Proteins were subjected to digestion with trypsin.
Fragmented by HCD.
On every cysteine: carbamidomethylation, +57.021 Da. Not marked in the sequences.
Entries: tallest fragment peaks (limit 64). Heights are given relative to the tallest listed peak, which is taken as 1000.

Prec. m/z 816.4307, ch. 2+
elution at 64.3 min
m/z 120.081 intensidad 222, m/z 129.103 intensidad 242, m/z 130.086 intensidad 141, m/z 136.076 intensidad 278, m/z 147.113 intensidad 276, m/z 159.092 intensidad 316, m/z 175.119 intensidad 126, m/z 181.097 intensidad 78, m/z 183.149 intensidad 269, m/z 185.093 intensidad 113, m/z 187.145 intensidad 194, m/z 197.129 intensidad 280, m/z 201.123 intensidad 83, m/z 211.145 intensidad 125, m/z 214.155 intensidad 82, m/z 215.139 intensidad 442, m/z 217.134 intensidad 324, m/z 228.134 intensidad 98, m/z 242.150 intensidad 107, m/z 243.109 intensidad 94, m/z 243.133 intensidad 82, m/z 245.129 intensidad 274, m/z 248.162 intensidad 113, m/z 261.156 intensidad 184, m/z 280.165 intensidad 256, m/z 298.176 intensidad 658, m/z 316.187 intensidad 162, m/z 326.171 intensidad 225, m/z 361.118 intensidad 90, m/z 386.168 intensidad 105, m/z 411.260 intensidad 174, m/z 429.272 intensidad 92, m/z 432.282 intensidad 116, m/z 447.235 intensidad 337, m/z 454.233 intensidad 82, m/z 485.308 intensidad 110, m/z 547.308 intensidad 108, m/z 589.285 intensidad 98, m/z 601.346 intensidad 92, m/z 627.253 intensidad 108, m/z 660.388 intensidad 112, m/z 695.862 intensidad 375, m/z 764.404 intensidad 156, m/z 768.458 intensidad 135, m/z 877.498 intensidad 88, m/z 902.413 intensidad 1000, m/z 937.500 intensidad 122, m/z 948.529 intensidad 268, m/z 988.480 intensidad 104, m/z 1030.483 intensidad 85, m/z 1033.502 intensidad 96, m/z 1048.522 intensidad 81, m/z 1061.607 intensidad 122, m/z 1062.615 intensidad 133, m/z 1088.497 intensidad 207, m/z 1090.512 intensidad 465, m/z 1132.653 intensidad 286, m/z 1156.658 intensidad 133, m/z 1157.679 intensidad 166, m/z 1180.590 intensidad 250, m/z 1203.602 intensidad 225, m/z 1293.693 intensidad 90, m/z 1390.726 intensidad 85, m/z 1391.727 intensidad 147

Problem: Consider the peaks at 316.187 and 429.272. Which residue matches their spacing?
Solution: The two peaks differ by 113.085; this matches leucine or isoleucine (L/I), residue mass 113.084.

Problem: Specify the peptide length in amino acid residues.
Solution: The peptide has 14 residues.

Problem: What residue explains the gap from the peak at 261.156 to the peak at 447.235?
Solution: The peaks are 186.079 apart, matching tryptophan (W) with residue mass 186.079.

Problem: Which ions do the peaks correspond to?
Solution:
y1	147.113
y2	261.156
y3	447.235
y9	1090.512
y10	1203.602
b2	215.139
b3	316.187
b4	429.272
y1-H2O	129.103
y1-NH3	130.086
y7-NH3	902.413
b2-H2O	197.129
b3-H2O	298.176
b4-H2O	411.260
a2	187.145
int. QN	243.109
imm(W)	159.092

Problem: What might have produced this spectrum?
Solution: LTTLLGNMQNVWNK - near certain, 99%

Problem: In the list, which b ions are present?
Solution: b2, b3 and b4.

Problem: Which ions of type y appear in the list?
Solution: y1, y2, y3, y9 and y10.

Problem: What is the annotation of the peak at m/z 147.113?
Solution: The annotation at m/z 147.113 is y1, which stands for the last residue (K), charge 1+.

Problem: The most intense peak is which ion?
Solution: The peak at m/z 902.413 comes from y7-NH3, that is, the last 7 residues (MQNVWNK), charge 1+ after loss of ammonia.